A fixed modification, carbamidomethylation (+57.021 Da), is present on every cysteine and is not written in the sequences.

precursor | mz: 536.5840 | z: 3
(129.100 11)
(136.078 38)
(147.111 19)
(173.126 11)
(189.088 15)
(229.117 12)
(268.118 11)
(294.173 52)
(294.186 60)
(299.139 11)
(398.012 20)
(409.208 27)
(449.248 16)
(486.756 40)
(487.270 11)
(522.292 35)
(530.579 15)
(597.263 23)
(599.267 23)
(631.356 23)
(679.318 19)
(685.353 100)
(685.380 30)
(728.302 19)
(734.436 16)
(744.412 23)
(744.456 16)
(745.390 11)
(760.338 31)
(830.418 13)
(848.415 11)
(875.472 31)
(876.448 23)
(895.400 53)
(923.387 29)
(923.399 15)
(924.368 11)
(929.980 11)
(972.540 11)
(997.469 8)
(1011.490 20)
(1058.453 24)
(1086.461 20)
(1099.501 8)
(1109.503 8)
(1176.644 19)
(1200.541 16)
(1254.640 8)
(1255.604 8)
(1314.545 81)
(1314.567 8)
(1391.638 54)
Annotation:
m/z 147.111: y_1 +K
m/z 294.186: y_2 +F
m/z 409.208: y_3 +D
m/z 522.292: y_4 +L
m/z 685.353: y_5 +Y
m/z 848.415: y_6 +Y
m/z 1011.490: y_7 +Y
m/z 1391.638: y_10 +HKD
m/z 597.263: b_5
m/z 299.139: b_5^2
m/z 760.338: b_6 +Y
m/z 923.387: b_7 +Y
m/z 1086.461: b_8 +Y
m/z 1314.567: b_10 +LD
m/z 129.100: y_1-18
m/z 830.418: y_6-18
m/z 1109.503: y_8-17
m/z 189.088: a_2
m/z 895.400: a_7
m/z 1058.453: a_8
m/z 530.579: p-18^3
m/z 229.117: internal-LD
m/z 136.078: Imm-Y
Proposed sequence: SEHKDYYYLDFK
Confidence in the match: 99%
Not ruled out: nothing close
Mods: none | Formula: C76H102N16O23 | Monoisotopic mass: 1606.7304 Da | Cleavages seen: 8 of 11 | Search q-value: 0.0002 | Measured neutral mass: 1606.730 Da | Residues the ladder does not order: S1-E2, H3-D5

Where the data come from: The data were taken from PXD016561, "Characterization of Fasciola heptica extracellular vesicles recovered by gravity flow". Sample species: Fasciola hepatica. Extracellular vesicles from 5 h adult worm excretory-secretory culture, concentrated by gravity flow dialysis (1000 kDa) and 0.2 µm filtered; in-solution trypsin digestion, C18 stage tip, nanoLC-ESI-MS/MS on Orbitrap Fusion, Mascot/Scaffold search. Recorded for this sample: material: extracellular vesicles from excretory-secretory products; time: adult stage, 5 h culture; extract: gravity flow dialysis isolation. The peptides come from proteins digested with trypsin.